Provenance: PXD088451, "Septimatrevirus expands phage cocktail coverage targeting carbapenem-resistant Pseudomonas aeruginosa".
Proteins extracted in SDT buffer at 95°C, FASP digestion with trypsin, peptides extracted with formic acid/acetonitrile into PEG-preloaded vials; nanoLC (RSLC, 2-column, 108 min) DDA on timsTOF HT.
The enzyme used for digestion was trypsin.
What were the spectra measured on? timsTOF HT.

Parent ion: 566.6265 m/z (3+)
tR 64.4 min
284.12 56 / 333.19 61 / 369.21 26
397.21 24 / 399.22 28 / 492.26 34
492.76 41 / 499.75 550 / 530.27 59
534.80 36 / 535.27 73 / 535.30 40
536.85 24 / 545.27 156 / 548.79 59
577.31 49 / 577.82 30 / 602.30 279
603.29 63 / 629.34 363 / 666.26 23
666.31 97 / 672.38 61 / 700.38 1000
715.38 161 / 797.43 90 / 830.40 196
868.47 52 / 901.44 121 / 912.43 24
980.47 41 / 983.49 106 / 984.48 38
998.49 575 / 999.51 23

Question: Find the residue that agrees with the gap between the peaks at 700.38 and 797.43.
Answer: The spacing comes out at 97.05. That corresponds to proline (P), residue mass 97.05.

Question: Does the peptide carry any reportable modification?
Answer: No.

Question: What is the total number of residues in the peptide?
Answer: The peptide is 15 residues long.

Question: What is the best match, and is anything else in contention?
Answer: FRPEVAPADLGPDWK
How sure: firm

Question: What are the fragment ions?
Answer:
333.19	y2
399.22	b7++
492.26	b9++
492.76	b9++ M+1
499.75	y9++
530.27	b4
535.27	y10++
545.27	y4
548.79	b10++
577.31	b11++
602.30	y5
629.34	b5
672.38	a6
700.38	b6
715.38	y6
797.43	b7
830.40	y7
868.47	b8
901.44	y8
980.47	y9-H2O
983.49	b9
998.49	y9

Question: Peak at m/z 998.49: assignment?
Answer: What appears at m/z 998.49 is y9, namely the last 9 residues (PADLGPDWK), charge 1+.

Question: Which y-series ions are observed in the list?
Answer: y2, y4, y5, y6, y7, y8, y9 and y10.